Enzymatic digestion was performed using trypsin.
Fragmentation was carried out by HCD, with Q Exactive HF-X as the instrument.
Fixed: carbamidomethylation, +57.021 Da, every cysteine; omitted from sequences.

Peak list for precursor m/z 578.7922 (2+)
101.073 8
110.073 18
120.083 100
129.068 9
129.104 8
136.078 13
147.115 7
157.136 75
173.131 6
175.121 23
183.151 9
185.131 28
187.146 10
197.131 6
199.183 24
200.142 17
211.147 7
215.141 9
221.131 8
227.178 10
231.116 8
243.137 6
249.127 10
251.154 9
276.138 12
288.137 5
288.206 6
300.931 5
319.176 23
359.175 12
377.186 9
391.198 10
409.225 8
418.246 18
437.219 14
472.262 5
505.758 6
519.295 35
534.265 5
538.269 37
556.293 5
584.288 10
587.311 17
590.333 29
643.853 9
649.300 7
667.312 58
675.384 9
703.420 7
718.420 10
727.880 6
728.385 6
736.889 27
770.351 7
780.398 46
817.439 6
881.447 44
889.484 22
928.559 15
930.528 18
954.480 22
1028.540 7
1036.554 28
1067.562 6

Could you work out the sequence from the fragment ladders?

Converting the precursor at m/z 578.7922 (2+) to neutral mass gives 1155.570 Da.

y ladder (C-terminus first), start = water + proton (19.018):
y1 175.121: +156.103 = R
y3 391.198: +216.077 = a mass that would fit D + T, or E + S
y4 538.269: +147.071 = F
y5 667.312: +129.043 = E
y6 780.398: +113.086 = L/I
y7 881.447: +101.049 = T
Subtracting the last y ion from MH+: 275.13 = a mass that would fit F + Q, or K + M(+15.99)

Series: b; read from: N-terminus; start: a proton (1.007):
b ion 129.068: +128.061 = a mass that would fit Q, or A + G
b ion 276.138: +147.070 = F
b ion 377.186: +101.048 = T

So far the sequence reads (128.061 Da)FTLEF(216.077 Da)R, with masses in place of the unread parts. I and L are not distinguished.

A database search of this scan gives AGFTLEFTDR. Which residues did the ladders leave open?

Gap 128.061 -> AG (128.059)
Gap 216.077 -> TD (216.075)
Peptide mass: 1155.556 Da (calculated).

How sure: secure, 99%
Explained peaks:
- y1, 175.121
- y3, 391.198
- y4, 538.269
- y5, 667.312
- y6, 780.398
- y7, 881.447
- b2, 129.068
- b3, 276.138
- b4, 377.186
- y5-H2O, 649.300
- y8-H2O(2+), 505.758
- y9-H2O(2+), 534.265
- b4-H2O, 359.175
- b5-H2O, 472.262
- a2, 101.073
- imm. F, 120.083